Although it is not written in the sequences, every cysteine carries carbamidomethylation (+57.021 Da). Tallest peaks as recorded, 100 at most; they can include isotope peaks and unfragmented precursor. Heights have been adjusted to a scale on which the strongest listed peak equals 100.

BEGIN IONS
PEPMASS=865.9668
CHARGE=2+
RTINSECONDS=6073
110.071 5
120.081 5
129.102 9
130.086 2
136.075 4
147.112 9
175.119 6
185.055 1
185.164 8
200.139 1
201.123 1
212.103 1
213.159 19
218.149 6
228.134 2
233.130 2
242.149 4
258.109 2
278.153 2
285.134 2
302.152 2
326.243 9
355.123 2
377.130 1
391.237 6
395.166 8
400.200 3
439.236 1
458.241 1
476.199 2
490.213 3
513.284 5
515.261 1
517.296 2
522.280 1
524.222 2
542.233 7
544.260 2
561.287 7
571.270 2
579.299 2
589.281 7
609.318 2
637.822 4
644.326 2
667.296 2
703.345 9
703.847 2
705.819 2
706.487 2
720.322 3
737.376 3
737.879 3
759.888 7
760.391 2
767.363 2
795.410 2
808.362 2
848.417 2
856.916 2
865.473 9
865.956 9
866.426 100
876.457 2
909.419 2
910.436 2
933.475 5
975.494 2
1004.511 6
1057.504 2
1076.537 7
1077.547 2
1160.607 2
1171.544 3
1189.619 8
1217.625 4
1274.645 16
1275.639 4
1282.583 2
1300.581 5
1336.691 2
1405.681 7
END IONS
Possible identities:
  LVIMGGGVAGHTTATFAK (prob. 0.99)
Precursor mass error: +0.3 ppm; Bonds covered: 10 of 17; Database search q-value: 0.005; Neutral mass: 1729.919 Da; Stretches of unproven order: L1-V2, G7-V8, H11-F16
Annotated peaks: 147.112 [y1] | 218.149 [y2] | 876.457 [y8] | 933.475 [y9] | 1004.511 [y10] | 1160.607 [y12] | 1217.625 [y13] | 609.318 [y13(2+)] | 1274.645 [y14] | 637.822 [y14(2+)] | 1405.681 [y15] | 703.345 [y15(2+)] | 759.888 [y16(2+)] | 213.159 [b2] | 326.243 [b3] | 129.102 [y1-H2O] | 130.086 [y1-NH3] | 200.139 [y2-H2O] | 201.123 [y2-NH3] | 458.241 [y9-H2O(2+)] | 185.164 [a2] | 228.134 [GVA internal] | 302.152 [IMG internal] | 110.071 [imm. H] | 120.081 [imm. F] | 703.847 [y15(2+) M+1] | 760.391 [y16(2+) M+1] | 1275.639 [y14 M+1]
Probable co-eluting peptide: EQHFITGAQAMAEAVK (2+, m/z 865.93): 258.109 [b2] | 395.166 [b3] | 517.296 [y5] | 542.233 [b4] | 975.494 [y10] | 1076.537 [y11] | 1189.619 [y12] | 1336.691 [y13]

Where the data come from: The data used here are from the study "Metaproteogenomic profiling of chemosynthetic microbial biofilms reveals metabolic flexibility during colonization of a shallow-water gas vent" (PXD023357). Conditions of this sample: organism: microbial mat metagenome (Epsilon- and Gammaproteobacteria); material: filamentous microbial biofilm; setting: shallow-water marine gas vent, about 3 m depth; extract: total protein, Laemmli buffer and urea, in-gel trypsin digest; method: label-free nanoLC-MS/MS, C18, Q Exactive HF, data-dependent acquisition. The protease here was trypsin.